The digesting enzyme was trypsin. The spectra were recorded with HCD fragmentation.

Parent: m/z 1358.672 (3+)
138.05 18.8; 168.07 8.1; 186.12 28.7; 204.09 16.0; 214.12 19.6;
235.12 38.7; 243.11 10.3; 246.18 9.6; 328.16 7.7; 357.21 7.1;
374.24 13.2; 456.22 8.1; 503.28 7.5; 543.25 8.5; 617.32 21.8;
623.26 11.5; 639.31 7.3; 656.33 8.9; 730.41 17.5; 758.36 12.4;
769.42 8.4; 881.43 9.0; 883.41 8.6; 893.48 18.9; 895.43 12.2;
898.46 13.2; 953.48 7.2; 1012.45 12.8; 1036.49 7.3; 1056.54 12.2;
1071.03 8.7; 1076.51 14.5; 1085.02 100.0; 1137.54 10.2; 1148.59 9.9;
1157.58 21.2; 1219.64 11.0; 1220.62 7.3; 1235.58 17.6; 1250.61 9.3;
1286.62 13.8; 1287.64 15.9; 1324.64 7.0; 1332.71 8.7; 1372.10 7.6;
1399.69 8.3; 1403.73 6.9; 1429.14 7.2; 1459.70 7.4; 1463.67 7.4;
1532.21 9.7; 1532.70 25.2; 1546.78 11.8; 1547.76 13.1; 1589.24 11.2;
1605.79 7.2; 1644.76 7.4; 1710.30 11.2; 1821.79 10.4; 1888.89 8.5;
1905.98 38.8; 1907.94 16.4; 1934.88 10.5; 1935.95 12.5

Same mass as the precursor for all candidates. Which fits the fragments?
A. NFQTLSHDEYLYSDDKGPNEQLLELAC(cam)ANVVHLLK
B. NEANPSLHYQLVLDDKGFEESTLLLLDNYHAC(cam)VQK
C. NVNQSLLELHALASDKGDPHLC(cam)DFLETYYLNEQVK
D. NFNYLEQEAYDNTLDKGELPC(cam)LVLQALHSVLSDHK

Answer: C

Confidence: 99%
Peak assignments: a2 (186.12), b2 (214.12), internal PH (235.12), internal NQ (243.11), y2 (246.18), b3 (328.16), y3-NH3 (357.21), y3 (374.24), b4 (456.22), y4 (503.28), b5 (543.25), y5 (617.32), internal PHLC(cam)D (623.26), b6-NH3 (639.31), b6 (656.33), y6 (730.41), b7 (769.42), b8-NH3 (881.43), y7 (893.48), b8 (898.46), b18++ (953.48), y16++ (1036.49), y8 (1056.54), y17-NH3++ (1076.51), y17++ (1085.02), y9 (1157.58), b11 (1219.64), y10 (1286.62), b12 (1332.71), y11 (1399.69), y26++ (1532.21), y26++ isotope (1532.70), y12 (1546.78), y13-NH3 (1644.76), b18 (1905.98)